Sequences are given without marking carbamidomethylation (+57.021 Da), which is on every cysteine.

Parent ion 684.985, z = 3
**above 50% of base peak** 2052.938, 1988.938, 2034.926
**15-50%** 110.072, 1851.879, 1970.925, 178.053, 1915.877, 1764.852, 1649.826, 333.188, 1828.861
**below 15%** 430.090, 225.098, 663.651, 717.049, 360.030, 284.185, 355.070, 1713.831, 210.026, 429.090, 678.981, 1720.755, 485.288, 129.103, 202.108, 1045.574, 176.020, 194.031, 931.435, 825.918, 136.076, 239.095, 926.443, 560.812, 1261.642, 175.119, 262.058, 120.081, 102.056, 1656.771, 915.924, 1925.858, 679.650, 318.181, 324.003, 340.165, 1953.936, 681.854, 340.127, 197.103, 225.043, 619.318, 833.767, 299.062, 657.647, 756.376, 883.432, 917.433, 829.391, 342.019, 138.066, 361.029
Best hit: HSDGM(+15.99)FTSELSRLQDSAR
Reliability: very strong
Competing matches: -
Modifications: oxidation on M5; Chemical formula: C83H133N27O32S; Explained intensity: 50%; Bond coverage: 8 of 17; Source protein: Secretin (Sct, Q08535); Measured neutral mass: 2051.933 Da; Order taken from the database: G4-F6, S8-E9, L10-D15, S16-A17
Fragment annotation: E immonium at 102.056, H immonium at 110.072, F immonium at 120.081, y1 at 175.119, a2 at 197.103, b2 at 225.098, y3 at 333.188, b3 at 340.127, parent-CH4SO+++ at 663.651, parent-H2O+++ at 678.981, y12++ at 681.854, y9 at 1045.574, y11 at 1261.642, y15-CH4SO at 1649.826, b15-CH4SO at 1656.771, y15 at 1713.831, b15 at 1720.755, y16-CH4SO at 1764.852, y16 at 1828.861, y17-CH4SO at 1851.879, y17 at 1915.877, parent at 2052.938

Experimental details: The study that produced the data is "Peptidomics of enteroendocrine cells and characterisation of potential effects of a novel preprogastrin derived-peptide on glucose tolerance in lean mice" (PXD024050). Sample species: Mus musculus. Peptidomics of mouse enteroendocrine cells (FACS-purified NeuroD1/YFP-positive cells), gastrointestinal tissue and primary intestinal culture supernatants to identify novel gut-derived peptides. Designs include regional comparison along the gut, basal versus forskolin/IBMX/glucose-stimulated secretion, and lean versus high fat diet-fed mice. Selected candidate peptides were then tested in vivo for effects on glucose tolerance. A protease was not used on the sample before the peptides were measured. Instrument of acquisition: Q Exactive.